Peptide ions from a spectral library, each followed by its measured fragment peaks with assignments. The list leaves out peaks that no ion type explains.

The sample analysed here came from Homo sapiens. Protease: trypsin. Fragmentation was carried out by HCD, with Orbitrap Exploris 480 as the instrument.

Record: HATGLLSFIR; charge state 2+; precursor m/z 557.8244
120.081	42	imm F
175.119	27	y1
181.110	22	a2
209.104	90	b2
310.153	5	b3
522.311	6	y4
548.818	28	precursor-H2O++
593.343	10	b6
635.391	8	y5
805.507	24	y7
888.534	15	y8-H2O
906.542	100	y8
959.582	5	y9-H2O
977.579	60	y9
Confidence: confident, 99%

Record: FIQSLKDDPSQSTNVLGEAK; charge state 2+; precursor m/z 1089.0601
218.150	28	y2
233.165	22	a2
261.160	13	b2
329.182	10	y3-H2O
389.219	23	b3
404.215	40	y4
458.241	20	b4-H2O
476.250	19	b4
517.299	30	y5
571.326	13	b5-H2O
616.368	8	y6
730.411	8	y7
794.896	11	y15++
830.913	11	b15++
832.465	23	b7
894.955	13	y17++
918.492	16	y9
947.485	72	b8
950.474	18	y18-NH3++
958.984	17	y18++
1230.635	100	y12
1259.625	10	b11
1345.661	25	y13
1460.690	44	y14
1588.774	38	y15
1660.833	10	b15
1773.918	12	b16
Confidence: confident, 99%

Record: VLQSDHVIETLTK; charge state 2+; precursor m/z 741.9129
185.165	100	a2
197.129	13	internal TL-H2O
213.160	40	b2
215.140	16	internal TL
216.099	14	internal QS
230.150	21	y2-H2O
237.133	13	internal HV
242.150	54	internal LQ
248.161	93	y2
341.221	21	b3
361.246	18	y3
439.196	14	internal SDHV
462.294	34	y4
571.806	20	y10++
591.341	28	y5
626.833	49	y11-H2O++
627.328	86	y11-NH3++
635.836	57	y11++
692.380	71	y12++
704.423	44	y6
732.913	31	precursor-H2O++
779.403	38	b7
803.498	29	y7
892.493	31	b8
940.564	39	y8
1021.527	43	b9
1055.564	27	y9
1104.572	35	b10-H2O
1122.591	26	b10
1124.589	16	y10-H2O
1142.609	90	y10
1217.655	29	b11-H2O
1235.658	17	b11
1252.657	16	y11-H2O
1253.630	22	y11-NH3
1270.664	49	y11
Confidence: confident, 99%

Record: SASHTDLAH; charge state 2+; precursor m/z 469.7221
110.071	64	imm H
131.082	25	a2
156.077	100	y1
159.077	16	b2
189.087	2	internal TD-CO
197.103	4	internal SH-CO
209.106	2	y2-H2O
217.082	2	internal TD
225.099	11	internal SH
227.114	11	y2
239.114	2	internal HT
246.108	2	b3
326.145	2	internal SHT
330.166	2	internal TDL
338.164	8	y6-H2O++
340.197	5	y3
347.170	18	y6++
355.174	5	a4
365.155	3	b4-H2O
381.681	12	y7-H2O++
383.168	5	b4
390.686	17	y7++
426.201	5	y8++
441.175	4	internal SHTD
455.227	6	y4
456.224	2	a5
460.715	9	precursor-H2O++
484.217	3	b5
538.264	7	y5-H2O
556.273	20	y5
581.227	4	b6-H2O
599.243	12	b6
675.326	5	y6-H2O
684.329	4	a7
693.333	6	y6
694.319	8	b7-H2O
712.325	9	b7
755.370	3	a8
762.358	4	y7-H2O
765.354	7	b8-H2O
780.367	7	y7
783.365	13	b8
Confidence: confident, 99%